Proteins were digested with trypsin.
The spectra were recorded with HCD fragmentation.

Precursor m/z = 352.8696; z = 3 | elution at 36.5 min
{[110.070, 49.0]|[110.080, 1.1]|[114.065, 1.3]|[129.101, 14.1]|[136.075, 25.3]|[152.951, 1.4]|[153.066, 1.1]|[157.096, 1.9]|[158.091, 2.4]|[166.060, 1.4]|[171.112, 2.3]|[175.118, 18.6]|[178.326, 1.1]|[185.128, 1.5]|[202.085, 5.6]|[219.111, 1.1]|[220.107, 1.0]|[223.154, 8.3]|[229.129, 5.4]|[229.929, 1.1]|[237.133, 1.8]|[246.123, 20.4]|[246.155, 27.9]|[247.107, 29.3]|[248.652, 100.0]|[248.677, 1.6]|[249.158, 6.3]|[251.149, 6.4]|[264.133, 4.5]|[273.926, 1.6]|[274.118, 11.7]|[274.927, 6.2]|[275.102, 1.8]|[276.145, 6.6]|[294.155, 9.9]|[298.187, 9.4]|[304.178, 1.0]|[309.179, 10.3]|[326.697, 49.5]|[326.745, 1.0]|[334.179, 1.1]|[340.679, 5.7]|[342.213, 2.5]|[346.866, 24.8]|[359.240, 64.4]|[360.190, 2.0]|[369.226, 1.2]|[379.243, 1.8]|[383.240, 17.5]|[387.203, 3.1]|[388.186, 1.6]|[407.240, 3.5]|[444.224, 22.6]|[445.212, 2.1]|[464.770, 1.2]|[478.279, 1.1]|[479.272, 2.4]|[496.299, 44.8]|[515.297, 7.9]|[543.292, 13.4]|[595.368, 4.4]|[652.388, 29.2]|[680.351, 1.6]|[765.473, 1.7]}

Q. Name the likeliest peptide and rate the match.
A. QYIGVHIAR [99%]

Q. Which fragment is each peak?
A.
- 110.070: Imm-H
- 129.101: int(GV-CO)
- 136.075: Imm-Y
- 157.096: int(GV)
- 158.091: y1-NH3
- 171.112: int(IG)
- 175.118: y1
- 185.128: int(IA)
- 223.154: int(HI-CO)
- 229.129: y2-NH3
- 237.133: int(VH)
- 246.155: y2
- 248.652: y4 2+
- 251.149: int(HI)
- 264.133: a2
- 274.118: b2-H2O
- 275.102: b2-NH3
- 294.155: int(GVH)
- 298.187: y5 2+
- 326.697: y6 2+
- 340.679: b6-H2O 2+
- 342.213: y3-NH3
- 346.866: prec-H2O 3+
- 359.240: y3
- 383.240: y7 2+
- 387.203: b3-H2O
- 388.186: b3-NH3
- 407.240: int(IGVH)
- 444.224: b4-H2O
- 445.212: b4-NH3
- 464.770: y8 2+
- 479.272: y4-NH3
- 496.299: y4
- 543.292: b5-H2O
- 595.368: y5
- 652.388: y6
- 680.351: b6-H2O
- 765.473: y7

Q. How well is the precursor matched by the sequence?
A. -0.6 ppm, based on a calculated m/z of 352.8698.

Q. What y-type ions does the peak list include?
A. y1, y2, y3, y4, y5, y6, y7 and y8.